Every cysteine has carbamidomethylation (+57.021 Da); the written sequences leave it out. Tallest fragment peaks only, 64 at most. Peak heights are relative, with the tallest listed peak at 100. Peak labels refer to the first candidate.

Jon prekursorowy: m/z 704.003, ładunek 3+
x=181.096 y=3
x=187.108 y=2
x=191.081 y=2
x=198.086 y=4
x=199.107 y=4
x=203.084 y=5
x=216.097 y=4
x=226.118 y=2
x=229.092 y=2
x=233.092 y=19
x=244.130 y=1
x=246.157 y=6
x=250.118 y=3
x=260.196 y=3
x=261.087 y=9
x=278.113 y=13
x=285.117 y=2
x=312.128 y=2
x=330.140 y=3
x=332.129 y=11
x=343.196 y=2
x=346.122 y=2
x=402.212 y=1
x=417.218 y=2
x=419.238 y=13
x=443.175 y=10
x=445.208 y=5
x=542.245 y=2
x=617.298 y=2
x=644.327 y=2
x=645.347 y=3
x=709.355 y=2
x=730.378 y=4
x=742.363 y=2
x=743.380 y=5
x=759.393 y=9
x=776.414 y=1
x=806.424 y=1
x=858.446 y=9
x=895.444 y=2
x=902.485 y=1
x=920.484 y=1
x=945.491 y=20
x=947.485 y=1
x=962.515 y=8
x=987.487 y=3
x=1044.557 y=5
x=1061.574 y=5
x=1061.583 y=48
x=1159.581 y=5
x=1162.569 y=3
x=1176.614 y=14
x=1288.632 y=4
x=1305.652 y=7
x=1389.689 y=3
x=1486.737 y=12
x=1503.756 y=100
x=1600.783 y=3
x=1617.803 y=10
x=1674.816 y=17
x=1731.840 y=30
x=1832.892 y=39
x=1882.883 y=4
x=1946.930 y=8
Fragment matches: {"1503.756": "y13", "1061.583": "y9", "1832.892": "y17", "1731.840": "y16", "945.491": "y8-17", "1674.816": "y15", "1176.614": "y10", "278.113": "b2", "419.238": "y3", "1486.737": "y13-17", "1617.803": "y14", "443.175": "internal PTED", "261.087": "b2-17", "759.393": "y6-17", "962.515": "y8", "1946.930": "y18", "1305.652": "y11", "743.380": "y13-18(2+)", "1159.581": "y10-17", "1044.557": "y9-17", "198.086": "internal NT-18", "216.097": "internal NT", "199.107": "internal PT", "1288.632": "y11-17", "330.140": "internal NTGG", "181.096": "internal PT-18", "1600.783": "y14-17", "645.347": "y5-17", "250.118": "a2", "644.327": "y11-18(2+)", "346.122": "internal TED", "187.108": "internal VS", "229.092": "internal GGN", "542.245": "internal PTEDV", "402.212": "y3-17", "776.414": "y6"}
Best hit: YNTGGNPTEDVSVNSRPFR
Assignment confidence: high
Explained intensity: 80%; Backbone bonds with an ion: 12 of 18; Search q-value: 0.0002; From protein: FYN-binding protein 1 (FYB1, O15117); Residues: 4-22; Organism: Homo sapiens; Measured neutral mass: 2108.987 Da; Stretches of unproven order: P7-T8, S12-V13, N14-R16, P17-R19

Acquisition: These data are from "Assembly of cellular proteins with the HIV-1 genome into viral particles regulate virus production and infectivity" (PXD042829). The material is from Homo sapiens. Sample details: strain: SupT1; material: Flag immunoprecipitate from cell lysate. The digestion used trypsin. Instrument | Q Exactive. The peak lists were processed by MaxQuant, which moves fragments of known charge to their 1+ m/z.